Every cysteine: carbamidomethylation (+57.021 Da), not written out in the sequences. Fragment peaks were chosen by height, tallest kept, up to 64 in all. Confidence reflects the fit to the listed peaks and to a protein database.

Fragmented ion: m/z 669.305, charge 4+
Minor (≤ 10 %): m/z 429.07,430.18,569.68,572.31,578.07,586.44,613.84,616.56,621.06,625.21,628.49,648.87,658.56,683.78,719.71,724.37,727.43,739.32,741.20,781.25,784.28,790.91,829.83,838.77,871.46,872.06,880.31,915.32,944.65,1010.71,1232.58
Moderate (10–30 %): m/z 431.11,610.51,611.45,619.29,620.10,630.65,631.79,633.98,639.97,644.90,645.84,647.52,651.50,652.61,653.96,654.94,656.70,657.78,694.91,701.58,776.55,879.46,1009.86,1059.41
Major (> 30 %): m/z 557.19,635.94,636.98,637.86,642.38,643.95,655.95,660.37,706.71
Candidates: {"HIKEEPLS[Phospho]EEEPCTSTAVPSPEK": "90%"}
PTMs: phosphorylation on S8 | Molecular formula: C110H177N28O45PS | Monoisotopic mass: 2673.1881 Da | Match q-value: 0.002 | Protein's organism: Mus musculus | Observed mass: 2673.191 Da
Assignments:
706.71 b18+++
557.19 y5+
655.95 y6+
701.58 y13++ or b11++
1009.86 b17++
620.10 b5-NH3+
1059.41 b18++
829.83 b13++
621.06 b5-NH3+ isotope

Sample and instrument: Sample source (organism): Mus musculus. Sample details: material: secondary neurospheres (neural stem cells). enzyme=trypsin. Instrument: LTQ Orbitrap. MS2 resolution: low (0.5 m/z tolerance).